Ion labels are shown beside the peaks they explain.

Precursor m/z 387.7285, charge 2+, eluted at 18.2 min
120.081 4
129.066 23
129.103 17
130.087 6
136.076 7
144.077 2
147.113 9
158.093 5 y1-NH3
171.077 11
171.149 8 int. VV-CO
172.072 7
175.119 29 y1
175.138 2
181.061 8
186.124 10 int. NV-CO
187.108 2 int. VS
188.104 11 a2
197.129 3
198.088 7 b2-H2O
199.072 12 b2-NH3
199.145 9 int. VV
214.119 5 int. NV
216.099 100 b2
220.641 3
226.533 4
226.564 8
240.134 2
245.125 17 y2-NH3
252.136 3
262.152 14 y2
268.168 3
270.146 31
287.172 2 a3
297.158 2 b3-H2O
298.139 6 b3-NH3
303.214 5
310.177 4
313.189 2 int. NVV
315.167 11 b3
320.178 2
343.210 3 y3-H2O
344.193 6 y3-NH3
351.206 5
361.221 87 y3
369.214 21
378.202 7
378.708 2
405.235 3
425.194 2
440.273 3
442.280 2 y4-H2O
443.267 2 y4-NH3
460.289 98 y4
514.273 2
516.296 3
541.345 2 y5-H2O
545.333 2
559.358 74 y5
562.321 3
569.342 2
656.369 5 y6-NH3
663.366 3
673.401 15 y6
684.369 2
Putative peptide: TNVVVSR [99%]
Modifications: none
Chemical formula: C32H59N11O11
Theoretical neutral mass: 773.4396 Da
Mass error: +3.7 ppm
Cleavages seen: 6 of 6
Organism: Fervidobacterium pennivorans
Precursor neutral mass: 773.442 Da
Order not fixed by the main ion series: none

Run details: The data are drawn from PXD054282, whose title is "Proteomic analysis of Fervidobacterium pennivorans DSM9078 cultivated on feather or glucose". Material from Fervidobacterium pennivorans DSM 9078 was analysed. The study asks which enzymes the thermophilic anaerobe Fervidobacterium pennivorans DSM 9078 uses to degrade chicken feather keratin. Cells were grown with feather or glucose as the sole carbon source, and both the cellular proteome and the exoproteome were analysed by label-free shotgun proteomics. Proteins were extracted by bead-beating, briefly run into SDS-PAGE as a single band, alkylated and digested with trypsin. Peptides were analysed on an Orbitrap Exploris 480 in data-dependent mode and quantified by spectral counting. Experimental condition: strain: DSM 9078; genome: CP003260. The proteins had been digested by trypsin. Mass spectrometer: Orbitrap Exploris 480.